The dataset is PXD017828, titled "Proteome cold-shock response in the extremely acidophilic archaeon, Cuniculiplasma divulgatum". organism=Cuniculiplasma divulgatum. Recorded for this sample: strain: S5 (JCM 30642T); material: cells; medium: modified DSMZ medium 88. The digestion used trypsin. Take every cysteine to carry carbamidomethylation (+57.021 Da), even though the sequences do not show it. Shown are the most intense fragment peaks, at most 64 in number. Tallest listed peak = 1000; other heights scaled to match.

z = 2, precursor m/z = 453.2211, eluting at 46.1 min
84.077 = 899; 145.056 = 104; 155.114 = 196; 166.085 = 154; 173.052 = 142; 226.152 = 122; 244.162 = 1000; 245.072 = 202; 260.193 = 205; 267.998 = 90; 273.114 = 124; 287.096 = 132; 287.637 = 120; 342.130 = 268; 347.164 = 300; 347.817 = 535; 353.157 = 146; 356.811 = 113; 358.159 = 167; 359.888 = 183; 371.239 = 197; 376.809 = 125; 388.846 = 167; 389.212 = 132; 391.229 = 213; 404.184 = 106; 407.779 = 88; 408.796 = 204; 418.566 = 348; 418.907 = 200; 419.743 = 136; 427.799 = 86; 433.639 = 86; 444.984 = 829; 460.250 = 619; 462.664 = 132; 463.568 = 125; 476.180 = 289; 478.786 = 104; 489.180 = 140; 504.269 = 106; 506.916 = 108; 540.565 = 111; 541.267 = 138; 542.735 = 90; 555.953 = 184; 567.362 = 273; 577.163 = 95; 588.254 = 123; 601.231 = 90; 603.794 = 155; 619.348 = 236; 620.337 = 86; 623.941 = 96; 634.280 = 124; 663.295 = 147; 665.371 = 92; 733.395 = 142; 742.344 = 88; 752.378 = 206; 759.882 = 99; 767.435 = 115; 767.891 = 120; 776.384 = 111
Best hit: DGNLDFPK (0.90)
Elemental formula: C40H60N10O14
Precursor error: -1.5 ppm
Explained intensity: 16%
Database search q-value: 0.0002
Protein: Bis(5'-nucleosyl)-tetraphosphatase [asymmetrical] (CPM_0431, A0A1N5T5B8)
Location: 27-34
Neutral mass: 904.428 Da
Fragment matches:
- 173.052: b2
- 226.152: y2-H2O
- 244.162: y2
- 287.096: b3
- 391.229: y3
- 619.348: y5
- 733.395: y6